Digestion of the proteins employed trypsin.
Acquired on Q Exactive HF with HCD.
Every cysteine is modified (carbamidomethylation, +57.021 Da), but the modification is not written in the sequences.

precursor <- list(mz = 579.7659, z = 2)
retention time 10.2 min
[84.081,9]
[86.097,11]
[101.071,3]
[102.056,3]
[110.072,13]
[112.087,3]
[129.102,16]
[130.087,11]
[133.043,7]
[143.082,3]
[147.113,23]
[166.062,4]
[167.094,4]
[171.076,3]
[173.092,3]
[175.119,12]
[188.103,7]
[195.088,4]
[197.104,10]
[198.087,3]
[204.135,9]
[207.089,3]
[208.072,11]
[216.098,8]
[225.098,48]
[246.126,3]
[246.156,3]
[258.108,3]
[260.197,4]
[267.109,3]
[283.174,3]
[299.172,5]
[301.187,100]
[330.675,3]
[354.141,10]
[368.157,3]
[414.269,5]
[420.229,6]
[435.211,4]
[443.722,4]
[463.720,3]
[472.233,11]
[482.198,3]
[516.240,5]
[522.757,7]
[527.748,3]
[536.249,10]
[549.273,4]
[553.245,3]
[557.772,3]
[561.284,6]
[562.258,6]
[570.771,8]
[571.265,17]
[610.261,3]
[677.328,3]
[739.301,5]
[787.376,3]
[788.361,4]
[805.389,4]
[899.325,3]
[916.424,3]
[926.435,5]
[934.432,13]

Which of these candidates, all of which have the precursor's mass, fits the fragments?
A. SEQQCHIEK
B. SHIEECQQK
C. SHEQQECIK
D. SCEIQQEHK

SHEQQECIK, choice C. Matched b and y ions by option: 2 for A, 4 for B, 14 for C and 2 for D.

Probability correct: 99%
Ion assignments: immonium K-NH3 84.081 | immonium L/I 86.097 | immonium Q 101.071 | immonium E 102.056 | immonium H 110.072 | y_1-H2O 129.102 | y_1-NH3 130.087 | immonium C(cam) 133.043 | y_1 147.113 | a_2 197.104 | b_2-H2O 207.089 | b_2 225.098 | y_2 260.197 | b_3 354.141 | y_3 420.229 | b_4 482.198 | y_8^2 536.249 | y_4 549.273 | b_5 610.261 | y_5 677.328 | b_6 739.301 | y_6-H2O 787.376 | y_6-NH3 788.361 | y_6 805.389 | b_7 899.325 | y_7-H2O 916.424 | y_7 934.432